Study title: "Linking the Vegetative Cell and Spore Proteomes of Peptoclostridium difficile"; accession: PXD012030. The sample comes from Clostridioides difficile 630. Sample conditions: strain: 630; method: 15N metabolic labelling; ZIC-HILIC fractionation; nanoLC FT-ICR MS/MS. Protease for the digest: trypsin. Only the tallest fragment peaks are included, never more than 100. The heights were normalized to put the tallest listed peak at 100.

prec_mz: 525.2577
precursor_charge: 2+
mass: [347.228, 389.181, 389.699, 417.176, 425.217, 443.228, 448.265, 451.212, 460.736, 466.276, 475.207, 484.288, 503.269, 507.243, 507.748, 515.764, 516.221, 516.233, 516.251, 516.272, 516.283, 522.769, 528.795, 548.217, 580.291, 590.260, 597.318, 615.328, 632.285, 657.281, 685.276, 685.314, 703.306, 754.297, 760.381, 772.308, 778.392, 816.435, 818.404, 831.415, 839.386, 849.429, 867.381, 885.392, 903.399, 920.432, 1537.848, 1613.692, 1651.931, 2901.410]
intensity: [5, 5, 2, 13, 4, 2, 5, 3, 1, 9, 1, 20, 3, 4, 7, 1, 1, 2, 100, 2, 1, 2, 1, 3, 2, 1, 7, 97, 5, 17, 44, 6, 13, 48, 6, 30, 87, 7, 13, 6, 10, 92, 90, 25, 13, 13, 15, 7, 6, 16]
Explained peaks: 347.228 y3, 484.288 y4, 615.328 y5, 778.392 y6, 389.699 y6^2+, 849.429 y7, 425.217 y7^2+, 460.736 y8^2+, 903.399 b8, 466.276 y4-18, 597.318 y5-18, 760.381 y6-18, 831.415 y7-18, 417.176 b4-18, 548.217 b5-18, 685.276 b6-18, 772.308 b7-18, 885.392 b8-18, 516.251 precursor-18^2+
Proposed peptide: EAAYMHSIK
Posterior probability: 99%
Other possibilities: none close
Mods: none
Molecular formula: C46H72N12O14S
Theoretical neutral mass: 1048.5012 Da
Precursor mass error: -0.3 ppm
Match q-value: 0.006
Protein: NAD-specific glutamate dehydrogenase (gluD, P27346)
Residues: 401-409
Neutral mass: 1048.501 Da